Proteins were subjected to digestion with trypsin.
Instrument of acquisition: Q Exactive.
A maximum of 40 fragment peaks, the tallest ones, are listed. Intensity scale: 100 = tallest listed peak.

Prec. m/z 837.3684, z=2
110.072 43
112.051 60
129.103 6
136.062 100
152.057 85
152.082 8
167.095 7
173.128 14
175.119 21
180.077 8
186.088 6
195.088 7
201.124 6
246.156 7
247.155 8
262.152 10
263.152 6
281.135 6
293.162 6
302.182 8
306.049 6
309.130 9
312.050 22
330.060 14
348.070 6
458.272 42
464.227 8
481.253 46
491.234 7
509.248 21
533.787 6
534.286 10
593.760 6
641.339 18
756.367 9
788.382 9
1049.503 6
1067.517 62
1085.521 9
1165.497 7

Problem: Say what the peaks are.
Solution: H immonium (110.072); a2 (173.128); y1 (175.119); b2 (201.124); y2 (262.152); internal NGH (309.130); y4 (458.272); a5 (481.253); b5-H2O (491.234); b5 (509.248); y6-H3PO4 (641.339); y7-H3PO4 (756.367); precursor-H3PO4²⁺ (788.382); y10-H3PO4 (1067.517); y10 (1165.497)

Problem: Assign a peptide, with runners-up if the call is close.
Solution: SINGHPVDDNS(ph)PVSR (prob. 99%)

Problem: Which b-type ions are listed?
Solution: b2 and b5.

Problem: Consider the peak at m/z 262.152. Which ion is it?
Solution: The signal at m/z 262.152 is annotated y2: the last 2 residues (SR), charge 1+.